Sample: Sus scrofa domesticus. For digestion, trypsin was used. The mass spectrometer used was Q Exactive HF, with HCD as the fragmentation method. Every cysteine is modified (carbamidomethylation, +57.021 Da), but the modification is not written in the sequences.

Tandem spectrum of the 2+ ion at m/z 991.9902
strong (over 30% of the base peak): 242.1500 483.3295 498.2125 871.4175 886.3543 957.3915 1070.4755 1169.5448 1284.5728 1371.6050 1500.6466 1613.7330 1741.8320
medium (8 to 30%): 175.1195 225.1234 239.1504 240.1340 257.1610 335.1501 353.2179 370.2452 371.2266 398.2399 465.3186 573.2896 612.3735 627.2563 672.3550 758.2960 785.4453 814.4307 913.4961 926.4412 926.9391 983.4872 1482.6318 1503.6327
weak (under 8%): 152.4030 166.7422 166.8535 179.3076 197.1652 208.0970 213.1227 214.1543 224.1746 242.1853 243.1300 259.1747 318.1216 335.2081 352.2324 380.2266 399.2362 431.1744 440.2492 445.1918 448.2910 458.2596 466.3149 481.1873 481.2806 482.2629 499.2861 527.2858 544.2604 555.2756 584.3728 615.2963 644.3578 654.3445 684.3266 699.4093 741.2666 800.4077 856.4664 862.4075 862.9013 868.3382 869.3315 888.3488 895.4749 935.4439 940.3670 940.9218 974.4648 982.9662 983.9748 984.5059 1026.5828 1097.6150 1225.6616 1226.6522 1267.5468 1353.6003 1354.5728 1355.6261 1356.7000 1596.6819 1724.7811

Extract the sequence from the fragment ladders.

The 2+ precursor ion, m/z 991.9902, has neutral mass 1981.966 Da.

y ions: C-terminus first, starting mass water plus a proton (19.018):
y1 175.1195: +156.1017 = R
y2 335.1501: +160.0306 = C(+57.02)
y3 498.2125: +163.0624 = Y
y4 627.2563: +129.0438 = E
y5 758.2960: +131.0397 = M
y6 886.3543: +128.0583 = Q
y7 957.3915: +71.0372 = A
y8 1070.4755: +113.0840 = L/I
y9 1169.5448: +99.0693 = V
y10 1284.5728: +115.0280 = D
y11 1371.6050: +87.0322 = S
y12 1500.6466: +129.0416 = E
y13 1613.7330: +113.0864 = L/I
y14 1741.8320: +128.0990 = K
MH+ minus the last y ion: 241.14 = possibly L/I + Q

b series from the N-terminal end, starting value H+ (1.007):
b2 242.1500: +241.1427 = possibly L/I + Q
b3 370.2452: +128.0952 = K
b4 483.3295: +113.0843 = L/I
b5 612.3735: +129.0440 = E
b6 699.4093: +87.0358 = S
b7 814.4307: +115.0214 = D
b8 913.4961: +99.0654 = V
b9 1026.5828: +113.0867 = L/I
b10 1097.6150: +71.0322 = A

These steps get as far as [241.1427 Da]KLESDVLAQMEYCR, leaving the gaps open. L stands for leucine or isoleucine, which have the same mass.

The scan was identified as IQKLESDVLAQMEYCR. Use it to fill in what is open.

241.1427 = IQ (calculated 241.143)
Calculated mass 1981.960 Da; observed 1981.966 Da.

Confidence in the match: secure
Annotation: y_1 at 175.1195, y_2 at 335.1501, y_3 at 498.2125, y_4 at 627.2563, y_5 at 758.2960, y_6 at 886.3543, y_7 at 957.3915, y_8 at 1070.4755, y_9 at 1169.5448, y_10 at 1284.5728, y_11 at 1371.6050, y_12 at 1500.6466, y_13 at 1613.7330, y_14 at 1741.8320, y_14(2+) at 871.4175, y_15(2+) at 935.4439, b_2 at 242.1500, b_3 at 370.2452, b_4 at 483.3295, b_5 at 612.3735, b_6 at 699.4093, b_7 at 814.4307, b_8 at 913.4961, b_9 at 1026.5828, b_10 at 1097.6150, y_2-NH3 at 318.1216, y_3-NH3 at 481.1873, y_5-NH3 at 741.2666, y_6-H2O at 868.3382, y_6-NH3 at 869.3315, y_7-NH3 at 940.3670, y_10-NH3 at 1267.5468, y_11-H2O at 1353.6003, y_11-NH3 at 1354.5728, y_12-H2O at 1482.6318, y_14-H2O(2+) at 862.4075, y_14-NH3(2+) at 862.9013, y_15-H2O(2+) at 926.4412, y_15-NH3(2+) at 926.9391, b_2-NH3 at 225.1234, b_3-H2O at 352.2324, b_3-NH3 at 353.2179, b_4-H2O at 465.3186, a_2 at 214.1543, a_5 at 584.3728, int KL at 242.1853, int QK at 257.1610, int KLE at 371.2266, int ESDV at 431.1744, int LESD at 445.1918, int KLES at 458.2596, int QKLE at 499.2861